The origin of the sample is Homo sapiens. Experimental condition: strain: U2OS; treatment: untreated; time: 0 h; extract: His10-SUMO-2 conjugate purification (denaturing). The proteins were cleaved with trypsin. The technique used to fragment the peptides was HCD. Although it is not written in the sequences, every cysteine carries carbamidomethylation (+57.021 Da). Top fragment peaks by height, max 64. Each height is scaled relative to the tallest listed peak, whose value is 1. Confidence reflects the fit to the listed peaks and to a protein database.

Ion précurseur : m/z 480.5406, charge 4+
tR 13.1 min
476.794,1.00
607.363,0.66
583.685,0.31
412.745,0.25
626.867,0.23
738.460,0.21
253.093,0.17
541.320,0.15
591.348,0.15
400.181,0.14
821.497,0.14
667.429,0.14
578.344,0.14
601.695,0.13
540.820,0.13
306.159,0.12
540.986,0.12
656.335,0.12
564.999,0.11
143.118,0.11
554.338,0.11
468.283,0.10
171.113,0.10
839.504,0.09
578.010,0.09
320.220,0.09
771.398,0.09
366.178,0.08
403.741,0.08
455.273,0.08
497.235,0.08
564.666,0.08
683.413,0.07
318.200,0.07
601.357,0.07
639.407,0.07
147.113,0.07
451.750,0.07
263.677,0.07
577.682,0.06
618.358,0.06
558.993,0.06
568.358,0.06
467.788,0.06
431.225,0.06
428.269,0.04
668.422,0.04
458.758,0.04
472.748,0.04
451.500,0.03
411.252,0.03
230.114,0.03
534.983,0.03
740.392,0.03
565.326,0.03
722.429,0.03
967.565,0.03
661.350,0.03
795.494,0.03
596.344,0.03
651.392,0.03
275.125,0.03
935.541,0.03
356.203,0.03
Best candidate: VAQRVLATQPGPGRGRKK (confident, 99%)
Elemental formula: C82H147N31O22
Calculated mass: 1918.1337 Da
Error: -0.2 ppm
From protein: RRP12-like protein (RRP12, Q5JTH9)
Location: 1125-1142
Protein's organism: Homo sapiens
Neutral mass: 1918.133 Da
Order not fixed by the main ion series: Q3-R4, G11-K17
Fragment annotation: a2 at 143.118, y1 at 147.113, b2 at 171.113, internal TQ at 230.114, y9+++ at 318.200, internal AQR at 356.203, b8-H2O++ at 411.252, y8++ at 428.269, b4 at 455.273, y9-NH3++ at 468.283, y9++ at 476.794, y10++ at 540.820, y10++ 13C at 541.320, b5 at 554.338, y16+++ at 583.685, y11++ at 591.348, y17+++ at 607.363, y12-NH3++ at 618.358, y12++ at 626.867, b6 at 667.429, y13++ at 683.413, b7 at 738.460, b8-H2O at 821.497, b8 at 839.504, y9-NH3 at 935.541, b9 at 967.565